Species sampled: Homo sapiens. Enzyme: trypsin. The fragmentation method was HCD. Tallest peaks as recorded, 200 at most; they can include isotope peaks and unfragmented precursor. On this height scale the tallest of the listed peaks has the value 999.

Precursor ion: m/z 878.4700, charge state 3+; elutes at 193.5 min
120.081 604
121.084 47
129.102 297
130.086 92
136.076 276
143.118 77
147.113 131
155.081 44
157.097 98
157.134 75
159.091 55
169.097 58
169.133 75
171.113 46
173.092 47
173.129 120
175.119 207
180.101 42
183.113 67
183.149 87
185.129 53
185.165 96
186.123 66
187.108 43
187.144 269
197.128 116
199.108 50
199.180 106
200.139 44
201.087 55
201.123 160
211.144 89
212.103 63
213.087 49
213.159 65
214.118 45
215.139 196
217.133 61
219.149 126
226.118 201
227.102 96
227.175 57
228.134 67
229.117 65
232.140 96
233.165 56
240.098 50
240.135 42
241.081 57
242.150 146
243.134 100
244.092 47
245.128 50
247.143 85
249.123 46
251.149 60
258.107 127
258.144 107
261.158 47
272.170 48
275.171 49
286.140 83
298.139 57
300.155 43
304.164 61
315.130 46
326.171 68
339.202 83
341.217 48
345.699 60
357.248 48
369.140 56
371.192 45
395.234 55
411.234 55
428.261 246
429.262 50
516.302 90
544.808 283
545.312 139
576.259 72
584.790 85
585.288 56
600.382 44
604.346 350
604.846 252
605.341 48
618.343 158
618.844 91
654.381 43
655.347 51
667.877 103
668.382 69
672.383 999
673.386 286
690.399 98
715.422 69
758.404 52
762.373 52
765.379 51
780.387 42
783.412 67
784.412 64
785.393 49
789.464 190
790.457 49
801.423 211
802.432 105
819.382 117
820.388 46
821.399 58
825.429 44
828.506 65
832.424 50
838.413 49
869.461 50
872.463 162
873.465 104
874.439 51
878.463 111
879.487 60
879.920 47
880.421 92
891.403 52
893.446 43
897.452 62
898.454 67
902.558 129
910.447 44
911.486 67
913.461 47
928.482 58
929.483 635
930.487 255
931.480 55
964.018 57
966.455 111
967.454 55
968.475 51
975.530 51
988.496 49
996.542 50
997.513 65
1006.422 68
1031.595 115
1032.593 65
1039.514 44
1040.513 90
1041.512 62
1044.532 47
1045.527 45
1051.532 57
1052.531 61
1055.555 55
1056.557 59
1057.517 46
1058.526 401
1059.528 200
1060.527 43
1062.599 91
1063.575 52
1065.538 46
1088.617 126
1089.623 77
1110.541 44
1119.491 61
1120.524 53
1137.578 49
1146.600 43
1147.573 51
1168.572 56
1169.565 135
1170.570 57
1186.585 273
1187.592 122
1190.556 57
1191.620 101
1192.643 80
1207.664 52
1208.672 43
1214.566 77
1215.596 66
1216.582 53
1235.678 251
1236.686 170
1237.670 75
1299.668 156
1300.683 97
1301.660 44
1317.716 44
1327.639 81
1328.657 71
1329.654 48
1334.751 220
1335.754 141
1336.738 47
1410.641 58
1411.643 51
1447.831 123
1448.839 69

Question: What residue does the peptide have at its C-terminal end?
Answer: Arginine, written R.

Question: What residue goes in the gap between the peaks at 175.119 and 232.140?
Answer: The interval measures 57.021 and matches glycine (G), residue mass 57.021.

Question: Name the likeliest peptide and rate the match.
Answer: PQILTHVIEGFVIQEGAEPFPVGR (prob. 0.99)

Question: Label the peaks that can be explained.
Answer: F immonium 120.081 | F immonium M+1 121.084 | VG-CO internal 129.102 | VG internal 157.097 | PV-CO internal 169.133 | AE-CO internal 173.092 | y1 175.119 | VI-CO internal 185.165 | LT-CO internal 187.144 | PV internal 197.128 | EP-CO internal 199.108 | IL-CO internal 199.180 | AE internal 201.087 | VI internal 213.159 | LT internal 215.139 | PF-CO internal 217.133 | FV-CO internal 219.149 | b2 226.118 | EP internal 227.102 | IL internal 227.175 | y2 232.140 | QE-H2O internal 240.098 | QI internal 242.150 | IE internal 243.134 | PF internal 245.128 | FV internal 247.143 | QE internal 258.107 | AEP internal 298.139 | IEG internal 300.155 | GFV internal 304.164 | QEG internal 315.130 | b3 339.202 | VIQ internal 341.217 | b6 2+ 345.699 | IQE internal 371.192 | b7 2+ 395.234 | y4-NH3 411.234 | y4 428.261 | y4 M+1 429.262 | b9 2+ 516.302 | b10 2+ 544.808 | b10 2+ M+1 545.312 | y11-H2O 2+ 584.790 | y11-H2O 2+ M+1 585.288 | b11 2+ 618.343 | b11 2+ M+1 618.844 | b12 2+ 667.877 | b12 2+ M+1 668.382 | y6 672.383 | y6 M+1 673.386 | b6 690.399 | y7-H2O 783.412 | y7-H2O M+1 784.412 | b7 789.464 | y7 801.423 | y7 M+1 802.432 | y8 872.463 | y8 M+1 873.465 | y9 929.483 | y9 M+1 930.487 | b9 1031.595 | b9 M+1 1032.593 | y10-H2O 1040.513 | y10-H2O M+1 1041.512 | y10 1058.526 | y10 M+1 1059.528 | y10 M+2 1060.527 | b10 1088.617 | b10 M+1 1089.623 | y11-H2O 1168.572 | y11-NH3 1169.565 | y11-NH3 M+1 1170.570 | y11 1186.585 | y11 M+1 1187.592 | b22-H2O 2+ 1192.643 | b11 1235.678 | b11 M+1 1236.686 | y12 1299.668 | y12 M+1 1300.683 | b12-NH3 1317.716 | b12 1334.751 | b12 M+1 1335.754 | b13 1447.831 | b13 M+1 1448.839

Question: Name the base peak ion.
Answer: m/z: 672.383 | Ion: y6 | Description: the last 6 residues (PFPVGR), charge 1+

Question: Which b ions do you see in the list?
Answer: b2, b3, b6, b7, b9, b10, b11, b12 and b13.